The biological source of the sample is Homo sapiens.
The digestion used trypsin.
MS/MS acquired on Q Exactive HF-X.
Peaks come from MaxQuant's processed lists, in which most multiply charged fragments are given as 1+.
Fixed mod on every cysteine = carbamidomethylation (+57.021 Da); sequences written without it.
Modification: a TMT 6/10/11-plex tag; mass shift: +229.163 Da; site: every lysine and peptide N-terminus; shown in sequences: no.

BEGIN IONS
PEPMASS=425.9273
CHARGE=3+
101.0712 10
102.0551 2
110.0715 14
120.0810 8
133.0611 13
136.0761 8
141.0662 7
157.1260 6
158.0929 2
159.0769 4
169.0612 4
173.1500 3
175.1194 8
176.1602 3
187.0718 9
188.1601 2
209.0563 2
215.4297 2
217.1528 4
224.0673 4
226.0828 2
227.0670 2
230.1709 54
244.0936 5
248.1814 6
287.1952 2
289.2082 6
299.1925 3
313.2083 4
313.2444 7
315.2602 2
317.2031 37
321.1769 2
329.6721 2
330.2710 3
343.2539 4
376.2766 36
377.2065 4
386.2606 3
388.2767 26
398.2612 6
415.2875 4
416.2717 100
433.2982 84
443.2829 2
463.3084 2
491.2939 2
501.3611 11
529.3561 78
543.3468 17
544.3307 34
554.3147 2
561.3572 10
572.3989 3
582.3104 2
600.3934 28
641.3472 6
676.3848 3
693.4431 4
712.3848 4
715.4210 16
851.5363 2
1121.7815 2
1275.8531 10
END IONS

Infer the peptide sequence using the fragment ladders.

The 3+ precursor at m/z 425.9273 corresponds to a neutral mass of 1274.760 Da.

y series, read from the C-terminus, beginning at water plus a proton (19.018):
y1 376.2766: +357.2588 = K(+229.16)
y2 433.2982: +57.0216 = G
y3 561.3572: +128.0590 = Q
y4 676.3848: +115.0276 = D
End of the y ladder to MH+: 599.38 = unidentified residues

From a start of one proton (1.007), the b ions read from the N-terminal end:
b1 317.2031: +316.1958 = S with the terminal +229.16
b2 416.2717: +99.0686 = V
b3 529.3561: +113.0844 = L/I
b4 600.3934: +71.0373 = A
b5 715.4210: +115.0276 = D
End of the b ladder to MH+ - H2O: 542.34 = unidentified residues

Assigned peptide SVLADQGK, theoretical mass 1274.760 Da. The ladders do not distinguish L from I.

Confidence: very strong
Marked peaks: Q immonium 101.0712, internal AD-CO 159.0769, internal AD 187.0718, y2(2+) 217.1528, intact tag 230.1709, internal DQ 244.0936, a1 289.2082, b1 317.2031, y1 376.2766, a2 388.2767, b2-H2O 398.2612, y2-H2O 415.2875, b2 416.2717, y2 433.2982, a3 501.3611, b3 529.3561, y3-H2O 543.3468, y3-NH3 544.3307, y3 561.3572, a4 572.3989, b4 600.3934, y4 676.3848, b5 715.4210